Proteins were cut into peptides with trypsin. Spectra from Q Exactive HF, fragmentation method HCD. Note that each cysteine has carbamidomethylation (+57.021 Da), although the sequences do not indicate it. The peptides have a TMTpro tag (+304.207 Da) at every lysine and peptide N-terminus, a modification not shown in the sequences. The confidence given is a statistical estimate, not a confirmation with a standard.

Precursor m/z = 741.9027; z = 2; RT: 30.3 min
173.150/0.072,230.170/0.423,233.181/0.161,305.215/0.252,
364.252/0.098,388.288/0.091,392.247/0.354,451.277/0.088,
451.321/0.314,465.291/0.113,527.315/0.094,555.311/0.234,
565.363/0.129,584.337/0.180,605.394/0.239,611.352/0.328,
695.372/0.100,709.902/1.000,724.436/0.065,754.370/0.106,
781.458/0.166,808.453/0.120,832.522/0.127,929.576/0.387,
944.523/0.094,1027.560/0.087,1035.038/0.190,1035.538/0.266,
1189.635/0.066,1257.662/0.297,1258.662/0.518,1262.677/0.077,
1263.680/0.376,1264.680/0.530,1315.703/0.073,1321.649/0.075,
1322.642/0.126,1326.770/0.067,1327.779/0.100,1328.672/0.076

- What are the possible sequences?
  1. SM[+15.9949]YGICK [near certain]

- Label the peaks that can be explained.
  305.215: whole tag
364.252: a1+
392.247: b1+
451.321: y1+
611.352: y2+
695.372: b4-CH4SO+
709.902: precursor-CH4SO++
724.436: y3+
781.458: y4+
808.453: b5-CH4SO+
944.523: y5+
1027.560: y6-CH4SO+

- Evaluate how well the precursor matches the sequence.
  m/z (calc) = 741.9007; error = +2.8 ppm.